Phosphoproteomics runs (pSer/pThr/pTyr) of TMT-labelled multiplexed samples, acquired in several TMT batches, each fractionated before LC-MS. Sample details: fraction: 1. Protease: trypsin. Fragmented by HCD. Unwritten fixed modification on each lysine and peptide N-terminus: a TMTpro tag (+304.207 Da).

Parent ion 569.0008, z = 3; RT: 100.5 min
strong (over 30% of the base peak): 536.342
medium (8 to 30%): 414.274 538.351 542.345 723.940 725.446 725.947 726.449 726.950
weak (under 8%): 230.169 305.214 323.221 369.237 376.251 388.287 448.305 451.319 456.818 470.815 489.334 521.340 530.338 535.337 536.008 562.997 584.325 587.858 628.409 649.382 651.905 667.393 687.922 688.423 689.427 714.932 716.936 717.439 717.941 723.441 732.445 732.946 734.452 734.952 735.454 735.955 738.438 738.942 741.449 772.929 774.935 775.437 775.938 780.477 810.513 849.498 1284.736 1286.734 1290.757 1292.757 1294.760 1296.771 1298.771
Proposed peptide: ALRLS[+79.9663]LESK
Assignment confidence: very strong
PTMs: phosphorylation on S5 | Mass error: -1.6 ppm | Bonds covered: 7 of 8 | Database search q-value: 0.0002 | Measured neutral mass: 1703.981 Da | Residues whose order the peaks leave open: L4-S5
Peak labels: y1 at 451.319, y2 at 538.351, y3 at 667.393, y4 at 780.477, b1 at 376.251, b2 at 489.334, b3^2+ at 323.221, b7^2+ at 584.325, y3-H2O at 649.382, y5-H3PO4 at 849.498, b3-NH3 at 628.409, b5-H3PO4^2+ at 414.274, b6-H3PO4^2+ at 470.815, b7-H3PO4^2+ at 535.337, prec-H3PO4^3+ at 536.342, prec-H2O^3+ at 562.997, cleaved tag at 305.214